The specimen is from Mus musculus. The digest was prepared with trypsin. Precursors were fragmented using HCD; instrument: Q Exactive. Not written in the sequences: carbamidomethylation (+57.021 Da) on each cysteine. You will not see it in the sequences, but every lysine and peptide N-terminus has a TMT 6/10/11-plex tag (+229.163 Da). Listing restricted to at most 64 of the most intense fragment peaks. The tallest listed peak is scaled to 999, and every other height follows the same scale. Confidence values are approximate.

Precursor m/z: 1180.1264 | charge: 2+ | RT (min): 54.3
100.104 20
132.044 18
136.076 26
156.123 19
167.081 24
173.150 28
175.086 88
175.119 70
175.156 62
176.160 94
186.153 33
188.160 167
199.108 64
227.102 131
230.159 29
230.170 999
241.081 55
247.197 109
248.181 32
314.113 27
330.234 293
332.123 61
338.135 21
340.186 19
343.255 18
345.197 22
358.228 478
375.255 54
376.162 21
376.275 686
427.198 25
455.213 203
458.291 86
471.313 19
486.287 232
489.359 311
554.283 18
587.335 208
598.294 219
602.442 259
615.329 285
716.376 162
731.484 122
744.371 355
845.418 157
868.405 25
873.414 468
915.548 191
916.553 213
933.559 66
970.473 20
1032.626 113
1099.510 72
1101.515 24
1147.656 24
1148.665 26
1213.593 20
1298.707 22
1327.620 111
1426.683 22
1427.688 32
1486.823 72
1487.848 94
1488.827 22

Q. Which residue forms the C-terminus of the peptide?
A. Lysine (K).

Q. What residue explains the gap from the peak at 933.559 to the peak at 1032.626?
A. It works out to 99.067, which fits valine (V) (residue mass 99.068).

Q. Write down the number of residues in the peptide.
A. Peptide length = 15 residues.

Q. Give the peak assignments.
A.
m/z 376.275: y1 +K
m/z 489.359: y2 +L
m/z 602.442: y3 +L
m/z 731.484: y4 +E
m/z 933.559: y5 +W(+15.99)
m/z 1032.626: y6 +V
m/z 1147.656: y7 +D
m/z 1486.823: y10 +PEI
m/z 358.228: b1 +Q
m/z 486.287: b2 +Q
m/z 615.329: b3 +E
m/z 744.371: b4 +E
m/z 873.414: b5 +E
m/z 970.473: b6 +P
m/z 1099.510: b7 +E
m/z 1327.620: b9 +ID
m/z 1426.683: b10 +V
m/z 915.548: y5-H2O
m/z 330.234: a1
m/z 458.291: a2
m/z 587.335: a3
m/z 716.376: a4
m/z 845.418: a5
m/z 199.108: int(EP-CO)
m/z 227.102: int(EP)
m/z 314.113: int(W(+15.99)E-H2O)
m/z 332.123: int(W(+15.99)E)
m/z 340.186: int(PEI)
m/z 455.213: int(PEID)
m/z 554.283: int(PEIDV)
m/z 230.170: whole tag
m/z 916.553: y5-H2O+i
m/z 1148.665: y7+i
m/z 1427.688: b10+i

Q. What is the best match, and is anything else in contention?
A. {"QQEEEPEIDVW(+15.99)ELLK": 0.90}

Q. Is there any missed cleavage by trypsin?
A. No.